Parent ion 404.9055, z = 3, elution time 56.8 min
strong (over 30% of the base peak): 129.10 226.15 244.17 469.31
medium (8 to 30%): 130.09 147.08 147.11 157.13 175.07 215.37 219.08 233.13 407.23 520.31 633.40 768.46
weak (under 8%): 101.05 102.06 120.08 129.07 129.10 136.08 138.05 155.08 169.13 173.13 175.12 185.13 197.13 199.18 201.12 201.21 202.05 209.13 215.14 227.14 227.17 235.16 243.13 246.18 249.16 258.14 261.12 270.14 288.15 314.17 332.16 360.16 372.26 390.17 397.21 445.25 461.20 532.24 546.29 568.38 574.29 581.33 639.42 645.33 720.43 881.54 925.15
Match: LAM(ox)IEAVPKPK, 0.99
PTMs: oxidation on M3
Elemental formula: C55H97N13O15S
Theoretical neutral mass: 1211.6948 Da
Matched intensity: 70%
Bond coverage: 9 of 10
Source protein: Aspartate amino transferase (NAMH_0469, B9L8C9)
Labelled peaks: 102.06 E immonium; 129.10 y(1)-H2O; 130.09 y(1)-NH3; 147.11 y(1); 157.13 a(2); 169.13 internal-VP-CO; 185.13 b(2); 197.13 internal-VP; 215.14 internal-IE-CO; 219.08 internal-AM(ox); 226.15 y(2)-H2O; 227.14 y(2)-NH3; 233.13 internal-M(ox)I-CO; 235.16 y(4)++; 243.13 internal-IE; 244.17 y(2); 261.12 internal-M(ox)I; 314.17 internal-IEA; 332.16 b(3); 372.26 y(3); 390.17 internal-M(ox)IE; 397.21 internal-EAVP; 445.25 b(4); 461.20 internal-AM(ox)IE; 469.31 y(4); 546.29 a(5); 568.38 y(5); 574.29 b(5); 581.33 b(6)-CH4SO; 639.42 y(6); 645.33 b(6); 768.46 y(7); 881.54 y(8)
Apparently also in the isolation window: SSIIYPK [z=2] - 175.07 b(2); 288.15 b(3); 407.23 y(3); 520.31 y(4); 633.40 y(5); 720.43 y(6)

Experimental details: Organism: Nautilia sp. PV-1. Sample details: strain: PV-1; material: cells; genome: NZ_CP026530. Digestion: trypsin. Instrument: Q Exactive HF.